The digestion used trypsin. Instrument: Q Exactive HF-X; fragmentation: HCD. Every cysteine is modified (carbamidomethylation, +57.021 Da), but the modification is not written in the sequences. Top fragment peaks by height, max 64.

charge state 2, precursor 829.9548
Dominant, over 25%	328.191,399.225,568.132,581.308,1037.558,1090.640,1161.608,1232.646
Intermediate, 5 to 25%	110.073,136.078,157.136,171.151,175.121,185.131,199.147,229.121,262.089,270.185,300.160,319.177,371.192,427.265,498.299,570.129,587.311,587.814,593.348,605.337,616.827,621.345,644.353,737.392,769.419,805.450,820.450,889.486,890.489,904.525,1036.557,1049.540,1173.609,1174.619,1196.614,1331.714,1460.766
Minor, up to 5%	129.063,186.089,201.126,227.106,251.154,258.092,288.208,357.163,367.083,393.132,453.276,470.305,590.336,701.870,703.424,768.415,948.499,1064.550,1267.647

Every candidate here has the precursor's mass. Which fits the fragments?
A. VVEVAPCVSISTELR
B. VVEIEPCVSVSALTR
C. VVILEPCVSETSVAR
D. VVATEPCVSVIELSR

A
Counting the matched b and y ions gives 15 for A, 5 for B, 3 for C and 4 for D.

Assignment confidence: 99%
Assignments: 171.151 is a2; 175.121 is y1; 199.147 is b2; 201.126 is int SI; 229.121 is int VE; 258.092 is int PC; 288.208 is y2; 300.160 is int EVA; 328.191 is b3; 357.163 is int PCV; 427.265 is b4; 470.305 is a5; 498.299 is b5; 581.308 is y10++; 605.337 is y5; 616.827 is y11++; 805.450 is y7; 904.525 is y8; 1036.557 is b10-H2O; 1064.550 is y9; 1161.608 is y10; 1232.646 is y11; 1331.714 is y12; 1460.766 is y13
Probably mixed in: ALADLHFGEIATVSGR (2+), giving 185.131 is b2; 319.177 is y3; 590.336 is y6; 621.345 is b6; 768.415 is b7; 889.486 is y9; 1173.609 is y11